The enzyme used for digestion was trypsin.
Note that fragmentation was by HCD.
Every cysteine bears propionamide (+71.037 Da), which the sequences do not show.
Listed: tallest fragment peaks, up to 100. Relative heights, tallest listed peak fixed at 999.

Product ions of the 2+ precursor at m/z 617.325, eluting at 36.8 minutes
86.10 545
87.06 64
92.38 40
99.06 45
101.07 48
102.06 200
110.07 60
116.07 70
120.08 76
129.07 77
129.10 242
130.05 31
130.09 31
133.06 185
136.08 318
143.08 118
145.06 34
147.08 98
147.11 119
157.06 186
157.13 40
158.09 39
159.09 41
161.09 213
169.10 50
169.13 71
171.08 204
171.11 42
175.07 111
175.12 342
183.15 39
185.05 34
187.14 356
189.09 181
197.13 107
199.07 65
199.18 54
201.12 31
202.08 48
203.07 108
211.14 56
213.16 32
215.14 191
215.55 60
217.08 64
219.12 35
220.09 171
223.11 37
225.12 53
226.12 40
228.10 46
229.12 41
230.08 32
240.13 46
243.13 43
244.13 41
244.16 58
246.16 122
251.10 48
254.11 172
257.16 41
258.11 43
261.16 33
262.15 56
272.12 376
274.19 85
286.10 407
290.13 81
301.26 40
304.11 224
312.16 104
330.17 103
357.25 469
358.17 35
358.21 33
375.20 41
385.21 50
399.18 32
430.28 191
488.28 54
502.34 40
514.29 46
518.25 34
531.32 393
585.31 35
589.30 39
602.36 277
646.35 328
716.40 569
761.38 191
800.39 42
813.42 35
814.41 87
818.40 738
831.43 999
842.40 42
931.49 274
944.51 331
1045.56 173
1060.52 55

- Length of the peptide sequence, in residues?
  12 residues long.

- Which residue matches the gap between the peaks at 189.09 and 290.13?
  The spacing comes out at 101.04. That corresponds to threonine (T), residue mass 101.05.

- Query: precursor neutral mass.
  First m/z − 1.00728, then × 2: 1232.635 Da.

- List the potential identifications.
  {"TSTLDNATGVVR": 0.99}

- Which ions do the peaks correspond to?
  86.10 -> imm L/I, 87.06 -> imm N, 158.09 -> y1-NH3, 161.09 -> a2, 171.08 -> b2-H2O, 175.12 -> y1, 189.09 -> b2, 257.16 -> y2-NH3, 272.12 -> b3-H2O, 274.19 -> y2, 290.13 -> b3, 312.16 -> int(TLD-H2O), 330.17 -> int(TLD), 385.21 -> b4-H2O, 430.28 -> y4, 514.29 -> y5-NH3, 518.25 -> b5, 531.32 -> y5, 602.36 -> y6, 716.40 -> y7, 813.42 -> y8-H2O, 814.41 -> y8-NH3, 831.43 -> y8, 944.51 -> y9, 1045.56 -> y10

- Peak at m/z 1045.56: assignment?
  The ion y10 gives the peak at m/z 1045.56; it corresponds to the last 10 residues (TLDNATGVVR), charge 1+.

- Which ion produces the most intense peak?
  You are looking at y8 at m/z 831.43, which corresponds to the last 8 residues (DNATGVVR), charge 1+.